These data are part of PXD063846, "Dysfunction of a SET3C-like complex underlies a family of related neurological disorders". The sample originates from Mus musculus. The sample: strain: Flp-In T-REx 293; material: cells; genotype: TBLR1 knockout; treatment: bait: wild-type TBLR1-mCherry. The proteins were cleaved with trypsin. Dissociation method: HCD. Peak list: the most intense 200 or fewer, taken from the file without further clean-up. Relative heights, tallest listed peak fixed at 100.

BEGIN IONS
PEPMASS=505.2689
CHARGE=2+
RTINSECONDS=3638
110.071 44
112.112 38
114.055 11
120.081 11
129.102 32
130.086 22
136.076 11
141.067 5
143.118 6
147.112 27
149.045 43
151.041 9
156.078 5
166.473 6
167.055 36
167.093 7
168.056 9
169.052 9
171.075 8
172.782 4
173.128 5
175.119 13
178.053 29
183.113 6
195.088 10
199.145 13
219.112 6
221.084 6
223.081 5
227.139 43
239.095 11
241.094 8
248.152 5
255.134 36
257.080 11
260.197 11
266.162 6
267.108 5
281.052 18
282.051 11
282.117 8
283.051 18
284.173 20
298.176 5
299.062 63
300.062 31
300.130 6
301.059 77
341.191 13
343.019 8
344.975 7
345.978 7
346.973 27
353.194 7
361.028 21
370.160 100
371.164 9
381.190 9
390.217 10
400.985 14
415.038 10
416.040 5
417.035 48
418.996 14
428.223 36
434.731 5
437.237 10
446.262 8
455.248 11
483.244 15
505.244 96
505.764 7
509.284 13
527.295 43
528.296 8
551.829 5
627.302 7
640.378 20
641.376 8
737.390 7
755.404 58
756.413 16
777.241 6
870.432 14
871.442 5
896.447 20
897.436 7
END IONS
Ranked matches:
- [Delta:H(2)C(2)]-IDDIVSGHK (confidence 85%)
- something unlisted (confidence 15%)
Monoisotopic mass: 1008.5240 Da | Intensity explained: 42% | Backbone bonds with an ion: 8 of 8 | Protein match: T-complex protein 1 subunit gamma (Cct3, P80318) | Residues: 519-527 | Order taken from the database: none
Ions assigned:
y1	147.112
y2	284.173
y3	341.191
y4	428.223
y5	527.295
y6	640.378
y7	755.404
y8	870.432
b2	255.134
b3	370.160
b4	483.244
y1-H2O	129.102
y1-NH3	130.086
y2-H2O	266.162
y5-H2O	509.284
y7-H2O	737.390
a1	112.112
a2	227.139
a4	455.248
internal SGH	282.117
internal VSGH	381.190
imm H	110.071
b3 isotope	371.164
y5 isotope	528.296
y6 isotope	641.376
y7 isotope	756.413
y8 isotope	871.442